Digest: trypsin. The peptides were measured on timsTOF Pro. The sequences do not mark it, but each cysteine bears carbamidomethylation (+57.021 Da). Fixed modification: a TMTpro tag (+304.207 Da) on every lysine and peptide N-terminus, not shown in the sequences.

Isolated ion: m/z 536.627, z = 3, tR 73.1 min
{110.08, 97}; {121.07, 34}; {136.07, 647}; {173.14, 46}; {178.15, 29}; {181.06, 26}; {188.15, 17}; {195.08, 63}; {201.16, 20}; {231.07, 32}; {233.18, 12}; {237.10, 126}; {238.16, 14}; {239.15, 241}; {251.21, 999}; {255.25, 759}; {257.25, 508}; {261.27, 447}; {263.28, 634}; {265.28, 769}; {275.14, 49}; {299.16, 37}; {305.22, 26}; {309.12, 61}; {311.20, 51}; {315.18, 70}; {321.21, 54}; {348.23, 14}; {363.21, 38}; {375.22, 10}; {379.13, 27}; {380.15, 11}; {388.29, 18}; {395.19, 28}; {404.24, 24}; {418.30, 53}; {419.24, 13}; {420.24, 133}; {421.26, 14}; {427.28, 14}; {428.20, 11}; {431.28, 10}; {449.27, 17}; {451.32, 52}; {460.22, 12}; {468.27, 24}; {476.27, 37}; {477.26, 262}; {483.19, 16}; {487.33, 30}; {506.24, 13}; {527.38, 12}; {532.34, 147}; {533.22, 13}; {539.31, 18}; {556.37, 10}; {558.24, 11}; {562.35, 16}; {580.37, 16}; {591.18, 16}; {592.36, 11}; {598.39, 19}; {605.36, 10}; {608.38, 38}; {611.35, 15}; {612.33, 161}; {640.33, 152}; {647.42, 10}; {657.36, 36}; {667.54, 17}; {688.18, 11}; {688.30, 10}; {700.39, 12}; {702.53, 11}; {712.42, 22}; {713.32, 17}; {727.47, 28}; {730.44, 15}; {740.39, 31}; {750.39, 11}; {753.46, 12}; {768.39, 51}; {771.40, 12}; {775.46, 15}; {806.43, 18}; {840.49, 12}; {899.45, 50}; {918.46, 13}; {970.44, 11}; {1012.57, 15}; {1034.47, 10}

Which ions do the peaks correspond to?
imm. Y = 136.07 | b2 = 477.26 | a3 = 612.33 | b3 = 640.33 | b1 = 420.24 | y1 = 451.32 | b4 = 768.39 | y5-NH3 2+ = 476.27 | a4 = 740.39 | y3 = 712.42 | y2 = 598.39 | a2 = 449.27 | y4 = 840.49

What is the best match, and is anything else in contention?
DGYQQNFK (0.99)

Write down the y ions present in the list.
y1, y2, y3 and y4.

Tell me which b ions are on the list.
b1, b2, b3 and b4.

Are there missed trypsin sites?
None were missed.

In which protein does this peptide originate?
Caprin-1 isoform X2 (Caprin1, A0A9J7JVV4), residues 666 to 673; number of other genes with the same peptide: 1.